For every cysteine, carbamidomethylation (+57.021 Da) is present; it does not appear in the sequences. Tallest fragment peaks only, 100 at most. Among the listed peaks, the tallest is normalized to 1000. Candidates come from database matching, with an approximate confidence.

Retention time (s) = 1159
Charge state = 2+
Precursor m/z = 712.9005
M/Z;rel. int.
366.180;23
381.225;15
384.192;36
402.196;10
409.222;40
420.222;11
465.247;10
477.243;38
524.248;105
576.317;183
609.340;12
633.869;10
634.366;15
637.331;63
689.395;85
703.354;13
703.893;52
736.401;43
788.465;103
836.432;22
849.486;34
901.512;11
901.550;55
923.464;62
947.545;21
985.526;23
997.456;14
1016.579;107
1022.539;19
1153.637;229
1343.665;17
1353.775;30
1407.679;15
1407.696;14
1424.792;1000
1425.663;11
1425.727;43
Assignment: ASIHDIVLVGGSTR, 99%
Monoisotopic mass: 1423.7783 Da | Precursor error: +5.7 ppm | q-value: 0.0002 | Residues whose order the peaks leave open: A1-S2, G11-R14
Ions assigned:
366.180,int. IHD
381.225,a4
409.222,b4
420.222,y4
465.247,int. HDIV
477.243,y5
524.248,b5
576.317,y6
609.340,a6
633.869,y12++
634.366,y12++ 13C
637.331,b6
689.395,y7
703.893,prec-H2O++
736.401,b7
788.465,y8
849.486,b8
901.550,y9
1016.579,y10
1153.637,y11
1424.792,prec

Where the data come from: Proteolytic enzyme: trypsin. Instrument of acquisition: timsTOF Pro.